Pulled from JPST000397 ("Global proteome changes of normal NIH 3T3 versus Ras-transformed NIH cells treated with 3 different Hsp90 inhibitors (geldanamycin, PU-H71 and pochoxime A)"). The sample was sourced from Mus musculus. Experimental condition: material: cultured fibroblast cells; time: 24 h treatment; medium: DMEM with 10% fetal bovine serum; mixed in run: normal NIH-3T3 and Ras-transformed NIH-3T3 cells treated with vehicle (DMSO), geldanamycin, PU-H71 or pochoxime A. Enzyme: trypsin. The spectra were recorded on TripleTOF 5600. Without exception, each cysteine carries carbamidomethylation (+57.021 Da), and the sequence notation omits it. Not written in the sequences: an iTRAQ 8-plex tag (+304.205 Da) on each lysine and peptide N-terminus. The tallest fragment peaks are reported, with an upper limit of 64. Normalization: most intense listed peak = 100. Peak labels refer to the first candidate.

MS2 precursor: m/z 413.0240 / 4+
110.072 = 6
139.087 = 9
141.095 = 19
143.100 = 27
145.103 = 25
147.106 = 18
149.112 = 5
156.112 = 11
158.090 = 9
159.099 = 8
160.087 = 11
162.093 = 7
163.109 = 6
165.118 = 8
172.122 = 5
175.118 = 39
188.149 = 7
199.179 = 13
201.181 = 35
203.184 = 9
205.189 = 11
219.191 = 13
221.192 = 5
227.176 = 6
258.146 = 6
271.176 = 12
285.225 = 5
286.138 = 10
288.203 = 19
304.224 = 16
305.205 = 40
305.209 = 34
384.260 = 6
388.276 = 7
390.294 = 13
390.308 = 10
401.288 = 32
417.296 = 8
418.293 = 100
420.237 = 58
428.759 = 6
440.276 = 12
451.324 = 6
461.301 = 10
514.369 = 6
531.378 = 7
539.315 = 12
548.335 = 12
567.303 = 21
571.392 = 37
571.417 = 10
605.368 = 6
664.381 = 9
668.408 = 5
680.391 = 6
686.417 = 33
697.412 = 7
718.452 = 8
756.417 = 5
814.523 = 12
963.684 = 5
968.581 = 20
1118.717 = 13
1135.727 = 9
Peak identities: 175.118 is y1 +R, 288.203 is y2 +I, 401.288 is y3 +I, 514.369 is y4 +L, 571.392 is y5 +G, 686.417 is y6 +D, 1118.717 is y7 +K, 418.293 is b1 +L, 531.378 is b2 +I, 963.684 is b3 +K, 1135.727 is b5 +DG, 158.090 is y1-NH3, 271.176 is y2-NH3, 384.260 is y3-NH3, 668.408 is y6-H2O, 286.138 is internal DGL, 305.209 is intact tag
Suggested sequence: LIKDGLIIR
Certainty: 0.99
Calculated monoisotopic mass: 1648.0861 Da
Matched intensity: 39%
Bonds covered: 8 of 8
Observed mass: 1648.067 Da
Order taken from the database: none